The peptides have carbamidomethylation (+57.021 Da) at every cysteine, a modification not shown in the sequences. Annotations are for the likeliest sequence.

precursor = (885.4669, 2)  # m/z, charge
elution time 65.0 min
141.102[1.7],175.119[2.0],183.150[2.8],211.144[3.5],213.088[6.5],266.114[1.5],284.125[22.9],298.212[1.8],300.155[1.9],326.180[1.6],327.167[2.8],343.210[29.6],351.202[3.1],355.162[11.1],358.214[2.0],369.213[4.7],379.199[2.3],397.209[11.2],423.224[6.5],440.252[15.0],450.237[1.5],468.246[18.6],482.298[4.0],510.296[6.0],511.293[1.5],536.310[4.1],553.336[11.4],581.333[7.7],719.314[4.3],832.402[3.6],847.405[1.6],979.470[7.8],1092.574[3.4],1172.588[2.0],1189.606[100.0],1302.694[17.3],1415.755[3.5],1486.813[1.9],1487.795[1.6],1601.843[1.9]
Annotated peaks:
- y(1) +R, 175.119
- y(3) +PA, 343.210
- y(6) +TCD, 719.314
- y(7) +I, 832.402
- y(8) +F, 979.470
- y(10) +PI, 1189.606
- y(11) +L, 1302.694
- y(13) +AL, 1486.813
- y(14) +D, 1601.843
- b(3) +APD, 284.125
- b(4) +A, 355.162
- b(5) +L, 468.246
- b(6) +L, 581.333
- y(3)-NH3, 326.180
- y(10)-NH3, 1172.588
- b(3)-H2O, 266.114
- b(5)-H2O, 450.237
- a(2), 141.102
- a(4), 327.167
- a(5), 440.252
- a(6), 553.336
- int(LP-CO), 183.150
- int(LP), 211.144
- int(PD), 213.088
- int(ALL), 298.212
- int(DAL), 300.155
- int(PIF), 358.214
- int(PDAL), 397.209
- int(PDALL), 510.296
Putative peptide: APDALLPIFITCDPAR (prob. 99%)
PTMs: only the fixed ones; Mass error: +0.6 ppm; Cleavages seen: 10 of 15; Protein's organism: Gibberella zeae; Precursor neutral mass: 1768.919 Da

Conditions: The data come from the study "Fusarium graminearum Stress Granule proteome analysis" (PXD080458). Taxonomy: Fusarium graminearum. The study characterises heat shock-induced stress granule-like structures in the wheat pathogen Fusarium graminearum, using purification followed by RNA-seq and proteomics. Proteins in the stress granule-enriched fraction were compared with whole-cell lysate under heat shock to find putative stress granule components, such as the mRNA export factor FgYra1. Proteolysis was carried out with trypsin. Acquisition was done on Q Exactive.